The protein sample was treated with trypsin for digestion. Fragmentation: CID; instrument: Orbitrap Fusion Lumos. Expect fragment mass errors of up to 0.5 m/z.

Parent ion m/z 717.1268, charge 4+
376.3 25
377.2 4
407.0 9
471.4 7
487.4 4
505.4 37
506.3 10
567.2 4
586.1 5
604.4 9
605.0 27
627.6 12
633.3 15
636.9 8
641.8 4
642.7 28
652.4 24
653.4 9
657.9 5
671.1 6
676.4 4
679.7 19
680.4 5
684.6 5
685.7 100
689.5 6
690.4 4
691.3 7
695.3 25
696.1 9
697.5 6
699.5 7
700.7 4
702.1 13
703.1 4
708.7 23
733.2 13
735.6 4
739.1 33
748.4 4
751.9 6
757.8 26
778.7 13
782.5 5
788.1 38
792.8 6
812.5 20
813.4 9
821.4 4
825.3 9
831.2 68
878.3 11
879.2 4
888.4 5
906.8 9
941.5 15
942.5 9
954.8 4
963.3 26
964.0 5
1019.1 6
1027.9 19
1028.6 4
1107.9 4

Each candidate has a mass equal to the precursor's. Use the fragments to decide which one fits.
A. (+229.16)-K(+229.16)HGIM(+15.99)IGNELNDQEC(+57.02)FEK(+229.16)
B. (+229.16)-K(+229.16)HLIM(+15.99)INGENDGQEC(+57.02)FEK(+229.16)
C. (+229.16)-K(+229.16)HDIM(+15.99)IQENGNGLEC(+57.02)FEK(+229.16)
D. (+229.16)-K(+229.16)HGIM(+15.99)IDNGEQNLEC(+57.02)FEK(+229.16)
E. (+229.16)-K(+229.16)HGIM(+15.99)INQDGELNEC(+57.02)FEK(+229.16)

C, i.e. (+229.16)-K(+229.16)HDIM(+15.99)IQENGNGLEC(+57.02)FEK(+229.16).

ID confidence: almost certain
Matched peaks: 685.7 b14^3 | 831.2 b17^3 | 788.1 b16^3 | 505.4 y2 | 739.1 b15^3 | 642.7 b13^3 | 963.3 b13^2 | 376.3 y1 | 652.4 y3 | 812.5 y4 | 1027.9 b14^2 | 941.5 y5 | 878.3 b11^2 | 506.3 y2 iso1 | 653.4 y3 iso1 | 813.4 y4 iso1 | 407.0 y4^2 | 906.8 b12^2 | 942.5 y5 iso1 | 471.4 y5^2 | 735.6 b8^2 | 487.4 y2-H2O | 377.2 y1 iso1